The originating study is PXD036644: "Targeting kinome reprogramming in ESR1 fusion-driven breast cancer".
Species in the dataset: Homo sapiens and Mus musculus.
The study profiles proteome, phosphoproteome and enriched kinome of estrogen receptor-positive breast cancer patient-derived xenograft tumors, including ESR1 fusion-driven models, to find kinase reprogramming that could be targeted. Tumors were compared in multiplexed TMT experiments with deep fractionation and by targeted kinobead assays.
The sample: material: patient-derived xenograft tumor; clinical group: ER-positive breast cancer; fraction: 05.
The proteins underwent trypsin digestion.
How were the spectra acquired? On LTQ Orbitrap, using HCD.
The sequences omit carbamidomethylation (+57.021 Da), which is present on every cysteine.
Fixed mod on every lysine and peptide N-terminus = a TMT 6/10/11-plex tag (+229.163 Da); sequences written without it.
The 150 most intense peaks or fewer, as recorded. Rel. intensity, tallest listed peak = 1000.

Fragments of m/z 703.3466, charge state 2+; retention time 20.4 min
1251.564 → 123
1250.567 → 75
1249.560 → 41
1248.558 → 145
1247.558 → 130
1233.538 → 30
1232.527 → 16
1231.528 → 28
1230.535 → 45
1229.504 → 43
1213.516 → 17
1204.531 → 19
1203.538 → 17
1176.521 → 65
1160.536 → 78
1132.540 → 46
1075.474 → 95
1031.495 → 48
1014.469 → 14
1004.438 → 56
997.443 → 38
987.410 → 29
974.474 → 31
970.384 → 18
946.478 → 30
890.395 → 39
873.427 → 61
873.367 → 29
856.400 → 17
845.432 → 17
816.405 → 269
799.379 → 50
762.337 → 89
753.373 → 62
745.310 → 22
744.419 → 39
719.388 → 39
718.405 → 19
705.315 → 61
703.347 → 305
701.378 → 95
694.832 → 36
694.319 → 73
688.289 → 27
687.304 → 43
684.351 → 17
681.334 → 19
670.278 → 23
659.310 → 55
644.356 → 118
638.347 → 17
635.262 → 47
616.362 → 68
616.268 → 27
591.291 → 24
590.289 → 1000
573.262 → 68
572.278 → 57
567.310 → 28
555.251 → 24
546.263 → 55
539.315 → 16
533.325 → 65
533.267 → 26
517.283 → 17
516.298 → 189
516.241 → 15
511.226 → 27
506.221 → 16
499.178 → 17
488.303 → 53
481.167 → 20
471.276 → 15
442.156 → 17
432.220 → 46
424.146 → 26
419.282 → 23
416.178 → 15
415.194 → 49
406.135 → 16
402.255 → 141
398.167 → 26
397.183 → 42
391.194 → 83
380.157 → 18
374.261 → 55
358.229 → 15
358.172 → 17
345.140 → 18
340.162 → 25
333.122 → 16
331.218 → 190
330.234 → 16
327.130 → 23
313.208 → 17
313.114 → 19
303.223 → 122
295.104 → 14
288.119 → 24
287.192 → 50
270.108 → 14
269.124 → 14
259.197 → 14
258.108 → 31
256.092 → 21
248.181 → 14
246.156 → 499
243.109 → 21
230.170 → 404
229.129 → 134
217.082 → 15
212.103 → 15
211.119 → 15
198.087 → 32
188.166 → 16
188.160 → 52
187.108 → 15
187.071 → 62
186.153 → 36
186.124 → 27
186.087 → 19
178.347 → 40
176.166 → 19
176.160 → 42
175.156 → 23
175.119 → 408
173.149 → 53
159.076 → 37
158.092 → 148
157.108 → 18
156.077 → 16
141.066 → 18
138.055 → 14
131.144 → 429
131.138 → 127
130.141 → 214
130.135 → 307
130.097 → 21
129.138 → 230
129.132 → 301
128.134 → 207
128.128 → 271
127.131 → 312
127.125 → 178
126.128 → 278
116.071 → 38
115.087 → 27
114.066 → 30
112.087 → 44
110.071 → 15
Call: TANQGN[Deamidated]GTGEAR [99%]
PTMs: deamidation on N6
Formula: C52[13C]4H93N18[15N]O23
Calculated mass: 1404.6796 Da
Precursor error: -0.7 ppm
Matched intensity: 76%
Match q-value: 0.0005
Observed mass: 1404.679 Da
Fragment annotation:
y(6) 590.289
y(2) 246.156
reporter 131.144
y(1) 175.119
tag ion 230.170
reporter 127.131
reporter 130.135
p^2 703.347
reporter 129.132
reporter 126.128
reporter 128.128
b(6) 816.405
reporter 129.138
reporter 130.141
reporter 128.134
b(1) 331.218
b(3) 516.298
reporter 127.125
y(1)-17 158.092
b(2) 402.255
y(2)-17 229.129
reporter 131.138
a(1) 303.223
b(4) 644.356
b(5) 701.378
y(11) 1075.474
y(8) 762.337
b(10) 1160.536
a(4) 616.362
y(6)-17 573.262
int GE 187.071
b(7) 873.427
y(7) 705.315
y(6)-18 572.278
y(10) 1004.438
a(2) 374.261
a(3) 488.303
b(6)-17 799.379
y(4)-17 415.194
b(9) 1031.495
a(10) 1132.540
y(4) 432.220
immonium R-17 112.087
y(7)-18 687.304
y(9) 890.395
int GT 159.076
p-17^2 694.832
b(8) 974.474
int GEA 258.108
a(8) 946.478
y(9)-17 873.367
y(10)-17 987.410
y(7)-17 688.289
y(5) 533.267
y(6) iso1 591.291
int TGE 288.119
y(8)-17 745.310
int NQ 243.109
int AN 186.087
int GTGE 345.140
int GT-18 141.066
y(1)-18 157.108
y(3)-17 358.172
b(5)-17 684.351
a(7) 845.432
b(7)-17 856.400
y(5)-17 516.241
int TGE-18 270.108
b(9)-17 1014.469